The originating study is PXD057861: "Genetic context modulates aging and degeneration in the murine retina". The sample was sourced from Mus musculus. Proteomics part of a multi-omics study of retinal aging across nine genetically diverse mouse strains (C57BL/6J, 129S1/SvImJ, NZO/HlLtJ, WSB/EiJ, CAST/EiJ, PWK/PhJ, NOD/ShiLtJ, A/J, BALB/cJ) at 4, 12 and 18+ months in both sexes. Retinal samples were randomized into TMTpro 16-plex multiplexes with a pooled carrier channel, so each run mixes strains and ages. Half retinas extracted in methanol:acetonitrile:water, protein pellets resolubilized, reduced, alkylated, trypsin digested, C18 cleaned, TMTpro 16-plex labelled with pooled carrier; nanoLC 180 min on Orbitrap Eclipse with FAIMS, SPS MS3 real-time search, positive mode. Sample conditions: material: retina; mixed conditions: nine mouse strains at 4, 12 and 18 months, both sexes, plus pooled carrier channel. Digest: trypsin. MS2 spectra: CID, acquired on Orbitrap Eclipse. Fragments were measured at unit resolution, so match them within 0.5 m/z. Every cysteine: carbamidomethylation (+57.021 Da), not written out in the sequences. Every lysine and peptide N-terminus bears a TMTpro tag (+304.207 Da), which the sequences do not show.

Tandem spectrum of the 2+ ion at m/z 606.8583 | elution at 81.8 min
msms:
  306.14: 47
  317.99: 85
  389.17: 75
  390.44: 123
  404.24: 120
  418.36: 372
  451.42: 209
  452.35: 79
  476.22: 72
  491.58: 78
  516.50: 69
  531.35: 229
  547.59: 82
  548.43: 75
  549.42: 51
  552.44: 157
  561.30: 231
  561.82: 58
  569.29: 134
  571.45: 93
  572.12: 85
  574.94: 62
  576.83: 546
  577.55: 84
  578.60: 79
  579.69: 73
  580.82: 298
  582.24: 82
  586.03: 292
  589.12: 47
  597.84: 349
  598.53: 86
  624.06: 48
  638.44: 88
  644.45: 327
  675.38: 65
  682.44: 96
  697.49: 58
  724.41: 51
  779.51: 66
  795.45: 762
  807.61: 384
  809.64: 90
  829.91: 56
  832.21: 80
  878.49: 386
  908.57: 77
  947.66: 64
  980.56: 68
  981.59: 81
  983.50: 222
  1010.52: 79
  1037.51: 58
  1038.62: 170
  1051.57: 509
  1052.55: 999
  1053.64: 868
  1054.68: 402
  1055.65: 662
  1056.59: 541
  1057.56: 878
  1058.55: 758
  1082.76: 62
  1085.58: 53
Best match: ILLYACR 0.99
PTMs: only the fixed ones | Molecular formula: C49[13C]7H94N12[15N]2O13S | Intensity explained: 25% | Backbone bonds with an ion: 6 of 6 | From protein: DNA-directed RNA polymerase II subunit RPB9 (Polr2i, P60898) | Species: Mus musculus
Fragment matches: 389.17: y3-NH3, 390.44: a1, 418.36: b1, 531.35: b2, 569.29: y4, 597.84: prec-H2O++, 644.45: b3, 682.44: y5, 795.45: y6, 807.61: b4, 878.49: b5, 1038.62: b6